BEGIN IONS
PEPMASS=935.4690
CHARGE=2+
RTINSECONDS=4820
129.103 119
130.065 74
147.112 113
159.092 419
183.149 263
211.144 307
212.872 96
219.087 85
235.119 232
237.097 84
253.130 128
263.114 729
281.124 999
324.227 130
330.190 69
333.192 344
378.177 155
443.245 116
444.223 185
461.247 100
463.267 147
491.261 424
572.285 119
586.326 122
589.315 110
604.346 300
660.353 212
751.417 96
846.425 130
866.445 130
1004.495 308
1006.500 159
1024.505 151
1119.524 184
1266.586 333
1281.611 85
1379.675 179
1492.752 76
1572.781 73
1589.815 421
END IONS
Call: [Acetyl]-THPLLFDGTWAQQWK
Match confidence: confident
Formula: C89H124N22O23 | Monoisotopic mass: 1868.9210 Da | Precursor error: +1.3 ppm | Bonds covered: 12 of 14 | Measured neutral mass: 1868.923 Da
Marked peaks: 129.103 y1-H2O, 147.112 y1, 159.092 imm. W, 183.149 internal PL-CO, 211.144 internal PL, 235.119 internal HP, 253.130 a2, 263.114 b2-H2O, 281.124 b2, 324.227 internal PLL, 333.192 y2, 378.177 b3, 444.223 y3-NH3, 461.247 y3, 463.267 a4, 491.261 b4, 572.285 y4-NH3, 586.326 b5-H2O, 589.315 y4, 604.346 b5, 660.353 y5, 751.417 b6, 846.425 y6, 866.445 b7, 1004.495 y8, 1006.500 b9-H2O, 1024.505 b9, 1119.524 y9, 1266.586 y10, 1281.611 b11, 1379.675 y11, 1492.752 y12, 1572.781 y13-NH3, 1589.815 y13

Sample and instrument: Origin (species): Dreissena polymorpha. Proteolytic enzyme: trypsin. Note that the instrument was Q Exactive HF.